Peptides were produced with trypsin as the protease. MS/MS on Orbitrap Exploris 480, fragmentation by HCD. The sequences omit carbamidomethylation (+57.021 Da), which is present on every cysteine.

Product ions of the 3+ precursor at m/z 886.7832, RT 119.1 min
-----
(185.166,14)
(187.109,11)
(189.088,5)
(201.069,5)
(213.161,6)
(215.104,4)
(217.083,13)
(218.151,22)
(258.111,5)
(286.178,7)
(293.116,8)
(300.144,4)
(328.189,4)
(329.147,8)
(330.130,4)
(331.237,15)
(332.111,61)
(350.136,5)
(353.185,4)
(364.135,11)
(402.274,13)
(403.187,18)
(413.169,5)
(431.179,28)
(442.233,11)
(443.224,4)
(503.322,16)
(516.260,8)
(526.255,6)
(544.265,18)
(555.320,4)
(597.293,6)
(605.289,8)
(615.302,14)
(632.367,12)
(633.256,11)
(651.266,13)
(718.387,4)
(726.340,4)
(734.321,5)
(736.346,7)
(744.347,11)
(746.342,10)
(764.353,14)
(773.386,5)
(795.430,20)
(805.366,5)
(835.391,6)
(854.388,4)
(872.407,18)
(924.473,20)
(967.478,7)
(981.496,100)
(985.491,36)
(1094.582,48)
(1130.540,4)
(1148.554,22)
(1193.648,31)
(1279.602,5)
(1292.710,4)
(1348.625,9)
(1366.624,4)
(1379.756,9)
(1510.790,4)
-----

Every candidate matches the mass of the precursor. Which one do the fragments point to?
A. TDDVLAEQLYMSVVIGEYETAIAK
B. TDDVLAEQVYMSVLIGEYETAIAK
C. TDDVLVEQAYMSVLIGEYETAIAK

Chosen: A (TDDVLAEQLYMSVVIGEYETAIAK). Series b and y, matched ions: 24 for A, 16 for B and 13 for C.

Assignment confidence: high
Fragment ions:
* 185.166 = internal VL-CO
* 187.109 = internal SV
* 189.088 = a2
* 213.161 = internal VL
* 215.104 = internal DV
* 217.083 = b2
* 218.151 = y2
* 258.111 = internal EQ
* 286.178 = internal SVV
* 293.116 = internal EY
* 328.189 = internal DVL
* 329.147 = internal AEQ
* 330.130 = internal DDV
* 331.237 = y3
* 332.111 = b3
* 350.136 = internal GEY
* 402.274 = y4
* 403.187 = a4
* 413.169 = b4-H2O
* 431.179 = b4
* 442.233 = internal LAEQ
* 503.322 = y5
* 526.255 = b5-H2O
* 544.265 = b5
* 597.293 = b6-H2O
* 615.302 = b6
* 632.367 = y6
* 726.340 = b7-H2O
* 744.347 = b7
* 795.430 = y7
* 854.388 = b8-H2O
* 872.407 = b8
* 924.473 = y8
* 967.478 = b9-H2O
* 981.496 = y9
* 985.491 = b9
* 1094.582 = y10
* 1130.540 = b10-H2O
* 1148.554 = b10
* 1193.648 = y11
* 1279.602 = b11
* 1292.710 = y12
* 1348.625 = b12-H2O
* 1366.624 = b12
* 1379.756 = y13
* 1510.790 = y14